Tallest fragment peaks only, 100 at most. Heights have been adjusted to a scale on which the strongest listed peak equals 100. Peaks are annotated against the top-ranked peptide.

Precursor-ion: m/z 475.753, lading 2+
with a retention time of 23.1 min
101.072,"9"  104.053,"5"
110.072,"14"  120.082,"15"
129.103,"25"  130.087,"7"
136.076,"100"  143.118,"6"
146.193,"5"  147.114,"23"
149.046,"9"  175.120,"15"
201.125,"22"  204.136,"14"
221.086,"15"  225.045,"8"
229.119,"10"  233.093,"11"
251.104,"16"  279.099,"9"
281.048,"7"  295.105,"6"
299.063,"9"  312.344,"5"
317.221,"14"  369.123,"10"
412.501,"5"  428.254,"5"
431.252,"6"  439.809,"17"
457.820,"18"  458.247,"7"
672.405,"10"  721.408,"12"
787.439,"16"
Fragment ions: 101.072 imm. Q; 129.103 y1-H2O; 130.087 y1-NH3; 136.076 imm. Y; 147.114 y1; 204.136 y2; 251.104 a2; 279.099 b2; 317.221 y3; 428.254 y4-NH3; 672.405 y6; 787.439 y7
Putative peptide: YDNIQIGK
Assignment confidence: 0.99
Modifications: none | Monoisotopic mass: 949.4869 Da | Explained intensity: 51% | Bonds covered: 5 of 7 | Taxon: Saccharomyces cerevisiae | Measured neutral mass: 949.491 Da | Residues the ladder does not order: N3-Q5

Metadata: Material from Saccharomyces cerevisiae was analysed. The study screens AMPylated (and phosphorylated) proteins in yeast mitochondria from wild-type cells and cells lacking the SelO-family AMPylase Fmp40. Percoll-purified mitochondria from both strains were analysed label-free, alongside Trx3-myc pull-downs from both backgrounds. A role for Atp16 serine 29 modification in ATP synthase coupling was then tested with point mutants. Conditions of this sample: material: mitochondria; genotype: wild type; method: Orbitrap Exploris 480, DDA positive mode. The proteins underwent trypsin digestion. The data were collected using HCD fragmentation.